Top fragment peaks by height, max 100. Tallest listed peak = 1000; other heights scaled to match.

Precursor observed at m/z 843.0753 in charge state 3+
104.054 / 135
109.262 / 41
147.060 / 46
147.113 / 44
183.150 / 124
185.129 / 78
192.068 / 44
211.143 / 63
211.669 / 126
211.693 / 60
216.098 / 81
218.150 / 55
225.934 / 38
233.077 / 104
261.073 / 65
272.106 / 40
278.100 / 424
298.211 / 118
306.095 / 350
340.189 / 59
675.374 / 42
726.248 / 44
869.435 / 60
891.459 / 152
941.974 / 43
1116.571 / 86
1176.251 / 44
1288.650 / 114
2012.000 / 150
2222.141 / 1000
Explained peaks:
m/z 147.113: y1 +K
m/z 218.150: y2 +A
m/z 869.435: y8
m/z 891.459: y17(2+)
m/z 941.974: y18(2+) +T
m/z 2012.000: y19 +E
m/z 2222.141: y21 +PI
m/z 306.095: b2 +MC[+71.0371]
m/z 278.100: a2
m/z 183.150: internal-PI-CO
m/z 211.143: internal-PI
m/z 272.106: internal-C[+71.0371]P
m/z 340.189: internal-PIE
m/z 104.054: Imm-M
Likeliest peptide: MC[Propionamide]PIETPEGPNIGLINSLSSYAK and a sodium ion in place of a proton (+21.982 Da), position not fixed by the fragments
Probability: 40%
Other candidates: other, 60%

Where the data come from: The material is from Bacillus subtilis subsp. subtilis str. 168. Conditions of this sample: strain: 168. Proteolysis was carried out with trypsin. Spectra were acquired on Q Exactive.